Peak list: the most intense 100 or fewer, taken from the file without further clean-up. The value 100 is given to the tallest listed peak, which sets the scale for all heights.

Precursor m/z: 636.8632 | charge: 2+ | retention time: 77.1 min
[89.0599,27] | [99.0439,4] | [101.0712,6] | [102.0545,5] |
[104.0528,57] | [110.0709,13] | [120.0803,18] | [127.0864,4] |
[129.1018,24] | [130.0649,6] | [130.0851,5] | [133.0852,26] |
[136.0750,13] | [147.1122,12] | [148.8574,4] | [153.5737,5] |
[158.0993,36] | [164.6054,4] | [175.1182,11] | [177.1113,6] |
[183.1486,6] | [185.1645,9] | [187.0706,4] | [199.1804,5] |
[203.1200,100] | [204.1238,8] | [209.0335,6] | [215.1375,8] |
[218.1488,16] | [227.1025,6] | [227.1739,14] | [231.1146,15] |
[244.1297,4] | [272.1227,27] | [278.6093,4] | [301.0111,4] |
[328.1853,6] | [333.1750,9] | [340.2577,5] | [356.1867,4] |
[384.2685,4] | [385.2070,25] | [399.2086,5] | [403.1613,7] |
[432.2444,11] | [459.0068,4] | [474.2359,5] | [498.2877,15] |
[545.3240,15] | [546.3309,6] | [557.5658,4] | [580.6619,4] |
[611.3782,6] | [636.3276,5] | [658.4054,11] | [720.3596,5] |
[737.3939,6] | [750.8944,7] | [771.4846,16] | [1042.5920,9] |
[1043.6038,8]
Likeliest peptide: MVDGVLILVDAK
Probability correct: 0.99
Modified residues: none
Molecular formula: C57H101N13O17S
Error: -3.2 ppm
Share of listed intensity explained: 54%
Bonds covered: 9 of 11
Source protein: Large ribosomal subunit assembly factor BipA (bipA, A0A0K2GJ89)
Location: 100-111
Protein's organism: Nitrospira moscoviensis
Neutral mass: 1271.712 Da
Order not shown by the fragments: M1-V2, D3-G4
Ions assigned: 104.0528: M immonium; 129.1018: y1-H2O+; 130.0851: y1-NH3+; 147.1122: y1+; 203.1200: a2+; 204.1238: a2+ isotope; 218.1488: y2+; 231.1146: b2+; 272.1227: internal VDG; 328.1853: internal LVD; 333.1750: y3+; 340.2577: internal LIL; 385.2070: internal DGVL; 403.1613: b4+; 432.2444: y4+; 545.3240: y5+; 546.3309: y5+ isotope; 658.4054: y6+; 771.4846: y7+; 1042.5920: y10+; 1043.6038: y10+ isotope

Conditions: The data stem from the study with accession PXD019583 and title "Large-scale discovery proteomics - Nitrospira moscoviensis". Species of origin: Nitrospira moscoviensis. Experimental condition: run type: fraction series; strain: M-1; genome: NZ_CP011801.1; material: cells; medium: NOB mineral salts medium with nitrite; setting: membrane bioreactor, steady state; extract: soluble protein fraction, high pH reversed-phase fractionated; fraction: high pH fraction 8. enzyme=trypsin. Acquired on Q Exactive.